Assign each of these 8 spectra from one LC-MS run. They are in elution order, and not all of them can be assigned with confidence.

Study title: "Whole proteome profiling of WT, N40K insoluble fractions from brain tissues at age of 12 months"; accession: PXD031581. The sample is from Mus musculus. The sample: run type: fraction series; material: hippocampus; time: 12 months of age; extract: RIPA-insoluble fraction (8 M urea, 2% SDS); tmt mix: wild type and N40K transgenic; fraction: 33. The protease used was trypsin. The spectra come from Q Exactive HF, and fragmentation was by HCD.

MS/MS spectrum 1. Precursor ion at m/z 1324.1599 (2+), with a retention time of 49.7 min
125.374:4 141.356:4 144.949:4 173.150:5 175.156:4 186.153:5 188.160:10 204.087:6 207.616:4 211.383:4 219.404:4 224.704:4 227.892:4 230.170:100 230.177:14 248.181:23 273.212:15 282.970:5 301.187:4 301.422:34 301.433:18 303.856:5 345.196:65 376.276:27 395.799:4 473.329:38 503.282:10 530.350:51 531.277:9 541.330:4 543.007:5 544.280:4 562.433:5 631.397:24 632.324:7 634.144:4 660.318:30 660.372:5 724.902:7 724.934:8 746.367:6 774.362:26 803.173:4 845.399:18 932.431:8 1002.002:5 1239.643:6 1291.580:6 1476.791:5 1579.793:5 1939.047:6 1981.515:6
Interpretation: (+229.16)-DWENASTTSSVASGTEYTGPK(+229.16) selected as M+1
Estimated confidence: 99%
Fragment matches: 230.170 is intact tag; 345.196 is b1; 376.276 is y1; 473.329 is y2; 503.282 is a2; 530.350 is y3; 531.277 is b2; 631.397 is y4; 632.324 is a3; 660.318 is b3; 746.367 is a4; 774.362 is b4; 845.399 is b5; 932.431 is b6; 1239.643 is y10

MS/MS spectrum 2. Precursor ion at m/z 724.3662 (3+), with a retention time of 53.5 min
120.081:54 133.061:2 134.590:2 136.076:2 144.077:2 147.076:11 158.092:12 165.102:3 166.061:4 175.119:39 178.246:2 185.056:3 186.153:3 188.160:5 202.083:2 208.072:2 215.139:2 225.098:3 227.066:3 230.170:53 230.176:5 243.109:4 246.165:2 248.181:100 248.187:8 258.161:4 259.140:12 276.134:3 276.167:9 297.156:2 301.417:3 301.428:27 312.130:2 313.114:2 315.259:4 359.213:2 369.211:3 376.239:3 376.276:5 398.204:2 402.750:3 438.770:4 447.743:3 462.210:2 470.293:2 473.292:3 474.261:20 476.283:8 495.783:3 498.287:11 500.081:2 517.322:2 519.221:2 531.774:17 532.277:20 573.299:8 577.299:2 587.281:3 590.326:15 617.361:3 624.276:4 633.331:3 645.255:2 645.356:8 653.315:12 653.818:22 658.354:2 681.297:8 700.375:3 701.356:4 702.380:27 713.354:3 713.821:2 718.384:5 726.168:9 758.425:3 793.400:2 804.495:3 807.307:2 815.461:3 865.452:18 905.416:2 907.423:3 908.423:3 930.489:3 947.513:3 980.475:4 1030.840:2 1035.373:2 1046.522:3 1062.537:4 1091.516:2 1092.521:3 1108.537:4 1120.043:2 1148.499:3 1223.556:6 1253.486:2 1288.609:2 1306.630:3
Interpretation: (+229.16)-ERFGIDDQDFQNSLTR selected as M+1
Estimated confidence: 99%
Fragment matches: 120.081 is immonium F; 158.092 is y1-NH3; 175.119 is y1; 202.083 is internal NS; 215.139 is internal LT; 230.170 is intact tag; 243.109 is internal QN; 258.161 is b2^2+; 259.140 is y2-NH3; 276.134 is internal FQ; 276.167 is y2; 359.213 is b1; 474.261 is b6^2+; 476.283 is y4; 498.287 is b2-NH3; 519.221 is internal QDFQ; 531.774 is b7^2+; 532.277 is b7^2+ M+1; 573.299 is y5-NH3; 590.326 is y5; 645.356 is b3-NH3; 653.315 is b9^2+; 653.818 is b9^2+ M+1; 700.375 is y6-H2O; 701.356 is y6-NH3; 702.380 is b4-NH3; 718.384 is y6; 815.461 is b5-NH3; 865.452 is y7; 930.489 is b6-NH3; 947.513 is b6; 980.475 is y8; 1062.537 is b7; 1091.516 is y9-NH3; 1092.521 is y9-NH3 M+1; 1108.537 is y9; 1223.556 is y10; 1288.609 is b9-NH3

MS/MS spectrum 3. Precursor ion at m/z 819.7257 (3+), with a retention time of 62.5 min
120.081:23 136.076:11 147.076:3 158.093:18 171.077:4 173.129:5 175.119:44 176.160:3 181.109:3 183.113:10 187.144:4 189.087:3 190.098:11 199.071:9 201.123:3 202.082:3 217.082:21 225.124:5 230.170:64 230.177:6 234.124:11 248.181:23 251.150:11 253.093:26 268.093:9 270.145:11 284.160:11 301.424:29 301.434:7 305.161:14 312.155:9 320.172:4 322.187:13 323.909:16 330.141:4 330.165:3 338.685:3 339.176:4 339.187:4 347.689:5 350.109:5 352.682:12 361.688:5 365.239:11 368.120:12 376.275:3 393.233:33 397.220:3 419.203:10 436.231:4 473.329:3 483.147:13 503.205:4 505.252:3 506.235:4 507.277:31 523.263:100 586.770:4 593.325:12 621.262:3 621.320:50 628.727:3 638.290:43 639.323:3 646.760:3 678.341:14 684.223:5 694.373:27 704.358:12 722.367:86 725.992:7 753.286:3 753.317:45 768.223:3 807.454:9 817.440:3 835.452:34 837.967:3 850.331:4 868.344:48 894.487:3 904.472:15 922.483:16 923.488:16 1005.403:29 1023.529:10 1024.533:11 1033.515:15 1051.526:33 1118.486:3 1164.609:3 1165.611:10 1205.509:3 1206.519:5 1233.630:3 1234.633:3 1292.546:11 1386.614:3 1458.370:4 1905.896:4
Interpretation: (+229.16)-YNNTISELSSLHDDDSNFR selected as M+1
Estimated confidence: 99%
Fragment matches: 120.081 is immonium F; 136.076 is immonium Y; 158.093 is y1-NH3; 173.129 is internal IS-CO; 175.119 is y1; 183.113 is internal IS-H2O; 189.087 is internal SE-CO; 199.071 is internal SE-H2O; 201.123 is internal IS; 202.082 is internal SN; 217.082 is internal SE; 230.170 is intact tag; 251.150 is internal LH; 253.093 is internal HD; 305.161 is y2-NH3; 312.155 is internal ISE-H2O; 322.187 is y2; 330.141 is internal NNT; 330.165 is internal ISE; 365.239 is a1; 368.120 is internal HDD; 393.233 is b1; 419.203 is y3-NH3; 436.231 is y3; 483.147 is internal HDDD; 503.205 is y8^2+; 505.252 is y4-H2O; 506.235 is y4-NH3; 507.277 is b2; 523.263 is y4; 593.325 is a3; 621.262 is y5-NH3; 621.320 is b3; 638.290 is y5; 694.373 is a4; 704.358 is b4-H2O; 722.367 is b4; 753.317 is y6; 807.454 is a5; 817.440 is b5-H2O; 835.452 is b5; 850.331 is y7-H2O; 868.344 is y7; 894.487 is a6; 904.472 is b6-H2O; 922.483 is b6; 923.488 is b6 M+1; 1005.403 is y8; 1023.529 is a7; 1024.533 is a7 M+1; 1033.515 is b7-H2O; 1051.526 is b7; 1118.486 is y9; 1164.609 is b8; 1165.611 is b8 M+1; 1205.509 is y10; 1206.519 is y10 M+1; 1233.630 is b9-H2O; 1234.633 is b9-H2O M+1; 1292.546 is y11

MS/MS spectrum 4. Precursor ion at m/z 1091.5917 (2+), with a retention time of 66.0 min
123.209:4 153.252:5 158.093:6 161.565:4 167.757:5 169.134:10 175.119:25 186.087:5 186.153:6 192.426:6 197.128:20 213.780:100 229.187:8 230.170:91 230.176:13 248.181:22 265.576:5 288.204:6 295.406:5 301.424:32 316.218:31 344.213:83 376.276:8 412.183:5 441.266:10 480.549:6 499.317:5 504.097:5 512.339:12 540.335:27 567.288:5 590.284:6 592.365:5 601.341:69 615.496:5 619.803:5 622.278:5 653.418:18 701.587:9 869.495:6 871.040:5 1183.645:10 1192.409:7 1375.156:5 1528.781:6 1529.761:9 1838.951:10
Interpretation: (+229.16)-NPVLSEEPTVLGDGQQLR selected as M+1
Estimated confidence: 99%
Fragment matches: 158.093 is y1-NH3; 169.134 is internal PV-CO; 175.119 is y1; 186.087 is internal GQ; 197.128 is internal PV; 230.170 is intact tag; 288.204 is y2; 316.218 is a1; 344.213 is b1; 441.266 is b2; 512.339 is a3; 540.335 is b3; 601.341 is y5; 653.418 is b4; 869.495 is b6; 1183.645 is y11

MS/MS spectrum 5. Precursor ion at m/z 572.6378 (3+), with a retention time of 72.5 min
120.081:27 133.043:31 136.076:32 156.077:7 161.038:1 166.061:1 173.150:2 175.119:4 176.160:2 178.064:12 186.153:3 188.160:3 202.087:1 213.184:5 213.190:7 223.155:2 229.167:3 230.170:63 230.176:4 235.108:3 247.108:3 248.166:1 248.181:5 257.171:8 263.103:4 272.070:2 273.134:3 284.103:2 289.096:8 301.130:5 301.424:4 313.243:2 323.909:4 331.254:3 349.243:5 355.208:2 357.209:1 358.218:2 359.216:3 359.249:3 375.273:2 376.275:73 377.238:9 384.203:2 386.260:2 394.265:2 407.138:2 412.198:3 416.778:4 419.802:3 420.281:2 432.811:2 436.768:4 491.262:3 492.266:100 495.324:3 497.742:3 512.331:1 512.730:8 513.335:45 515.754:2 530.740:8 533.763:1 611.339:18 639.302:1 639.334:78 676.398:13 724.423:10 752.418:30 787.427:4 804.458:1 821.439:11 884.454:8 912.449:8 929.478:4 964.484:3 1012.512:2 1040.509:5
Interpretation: (+229.16)-FDFLC(+57.02)QYHK(+229.16)
Estimated confidence: 99%
Fragment matches: 120.081 is immonium F; 133.043 is immonium C(cam); 136.076 is immonium Y; 230.170 is intact tag; 235.108 is internal DF-CO; 257.171 is y2^2+; 263.103 is internal DF; 273.134 is internal YH-CO; 289.096 is internal C(+57.02)Q; 301.130 is internal YH; 349.243 is a1; 359.249 is y1-NH3; 376.275 is y1; 377.238 is b1; 492.266 is b2; 495.324 is y2-H2O; 513.335 is y2; 611.339 is a3; 639.334 is b3; 676.398 is y3; 724.423 is a4; 752.418 is b4; 787.427 is y4-NH3; 804.458 is y4; 884.454 is a5; 912.449 is b5; 964.484 is y5; 1012.512 is a6; 1040.509 is b6

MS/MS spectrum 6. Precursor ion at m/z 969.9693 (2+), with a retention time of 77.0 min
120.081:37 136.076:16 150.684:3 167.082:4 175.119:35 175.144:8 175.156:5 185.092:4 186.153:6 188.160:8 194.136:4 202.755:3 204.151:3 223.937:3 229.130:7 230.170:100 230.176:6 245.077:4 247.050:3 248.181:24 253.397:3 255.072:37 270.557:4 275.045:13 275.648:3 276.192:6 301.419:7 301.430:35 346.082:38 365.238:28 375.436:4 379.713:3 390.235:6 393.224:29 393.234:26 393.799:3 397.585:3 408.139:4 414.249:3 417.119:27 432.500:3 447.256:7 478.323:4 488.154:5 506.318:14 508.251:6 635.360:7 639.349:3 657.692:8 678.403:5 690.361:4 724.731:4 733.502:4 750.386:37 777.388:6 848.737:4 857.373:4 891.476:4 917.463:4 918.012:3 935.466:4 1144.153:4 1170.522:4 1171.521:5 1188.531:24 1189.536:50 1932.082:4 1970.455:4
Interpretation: (+229.16)-YIEDPSFGYEDFAR selected as M+1
Estimated confidence: 99%
Fragment matches: 120.081 is immonium F; 136.076 is immonium Y; 175.119 is y1; 229.130 is y2-NH3; 230.170 is intact tag; 365.238 is a1; 393.224 is y3; 393.234 is b1; 408.139 is internal YED; 478.323 is a2; 506.318 is b2; 508.251 is y4; 635.360 is b3; 750.386 is b4; 857.373 is y7; 1170.522 is y10-H2O; 1171.521 is y10-H2O M+1; 1188.531 is y10; 1189.536 is y10 M+1

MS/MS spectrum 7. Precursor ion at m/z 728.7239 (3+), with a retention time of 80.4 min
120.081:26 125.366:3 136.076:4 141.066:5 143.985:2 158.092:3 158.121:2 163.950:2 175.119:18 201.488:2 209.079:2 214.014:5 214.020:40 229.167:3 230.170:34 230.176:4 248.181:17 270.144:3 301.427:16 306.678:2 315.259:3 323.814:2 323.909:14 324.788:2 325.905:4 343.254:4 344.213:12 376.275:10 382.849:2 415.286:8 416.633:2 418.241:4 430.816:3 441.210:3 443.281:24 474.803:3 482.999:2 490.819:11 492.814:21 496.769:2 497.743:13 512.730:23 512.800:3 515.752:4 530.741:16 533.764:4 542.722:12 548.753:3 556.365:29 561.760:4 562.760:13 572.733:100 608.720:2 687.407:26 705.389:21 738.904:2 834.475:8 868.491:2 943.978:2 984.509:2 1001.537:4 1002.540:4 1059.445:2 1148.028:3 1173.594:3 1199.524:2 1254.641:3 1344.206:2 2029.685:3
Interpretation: (+229.16)-NVIMFLGDGM(+15.99)GVSTVTAAR
Estimated confidence: 75%
Fragment matches: 120.081 is immonium F; 158.092 is y1-NH3; 175.119 is y1; 230.170 is intact tag; 344.213 is b1; 415.286 is a2; 418.241 is y4; 443.281 is b2; 556.365 is b3; 687.407 is b4; 705.389 is y7; 834.475 is b5; 1001.537 is y11-CH4SO; 1002.540 is y11-CH4SO M+1

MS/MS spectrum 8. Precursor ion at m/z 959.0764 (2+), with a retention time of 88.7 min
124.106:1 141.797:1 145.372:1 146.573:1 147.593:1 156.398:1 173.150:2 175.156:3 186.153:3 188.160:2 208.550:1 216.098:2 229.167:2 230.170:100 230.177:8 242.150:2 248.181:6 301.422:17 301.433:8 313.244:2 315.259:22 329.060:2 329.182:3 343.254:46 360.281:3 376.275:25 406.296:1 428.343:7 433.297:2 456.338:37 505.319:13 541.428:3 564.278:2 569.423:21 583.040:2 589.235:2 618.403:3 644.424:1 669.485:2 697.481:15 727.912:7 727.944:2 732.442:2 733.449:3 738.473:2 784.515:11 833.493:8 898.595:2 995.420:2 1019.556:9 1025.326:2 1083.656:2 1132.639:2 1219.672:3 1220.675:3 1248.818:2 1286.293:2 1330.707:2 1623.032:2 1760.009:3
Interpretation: (+229.16)-LLLQSIGETNIEK(+229.16) selected as M+1
Estimated confidence: 99%
Fragment matches: 216.098 is internal QS; 230.170 is intact tag; 242.150 is internal LQ; 315.259 is a1; 329.182 is internal LQS; 343.254 is b1; 376.275 is y1; 428.343 is a2; 456.338 is b2; 505.319 is y2; 541.428 is a3; 569.423 is b3; 618.403 is y3; 669.485 is a4; 697.481 is b4; 732.442 is y4; 733.449 is y4 M+1; 784.515 is b5; 833.493 is y5; 1019.556 is y7; 1083.656 is b8; 1132.639 is y8; 1219.672 is y9; 1220.675 is y9 M+1; 1330.707 is y10-NH3